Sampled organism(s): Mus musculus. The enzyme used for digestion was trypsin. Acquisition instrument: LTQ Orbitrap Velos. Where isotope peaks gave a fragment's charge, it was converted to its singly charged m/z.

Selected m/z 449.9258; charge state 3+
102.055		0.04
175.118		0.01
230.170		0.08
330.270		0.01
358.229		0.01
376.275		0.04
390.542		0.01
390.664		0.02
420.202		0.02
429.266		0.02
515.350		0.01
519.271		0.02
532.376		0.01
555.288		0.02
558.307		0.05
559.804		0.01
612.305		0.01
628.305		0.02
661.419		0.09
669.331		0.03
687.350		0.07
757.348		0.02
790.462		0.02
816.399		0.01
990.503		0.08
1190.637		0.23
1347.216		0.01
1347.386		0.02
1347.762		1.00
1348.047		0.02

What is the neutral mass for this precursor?
The value is 1346.756 Da, the product of (m/z − 1.00728) and 3.

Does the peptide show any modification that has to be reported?
Yes, list a TMT 6/10/11-plex tag on the N-terminus and a TMT 6/10/11-plex tag on K7.

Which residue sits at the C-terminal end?
Lysine, symbol K.

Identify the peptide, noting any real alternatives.
[TMT6plex]-QAEEERK[TMT6plex] (0.99)

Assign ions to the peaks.
102.055  immonium E
230.170  intact tag
358.229  b(1)
376.275  y(1)
429.266  b(2)
515.350  y(2)-NH3
532.376  y(2)
558.307  b(3)
661.419  y(3)
687.350  b(4)
790.462  y(4)
816.399  b(5)
1347.762  prec

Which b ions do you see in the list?
b1, b2, b3, b4 and b5.

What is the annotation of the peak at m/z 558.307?
Assignment for m/z 558.307: b(3), i.e. the first 3 residues (QAE), charge 1+.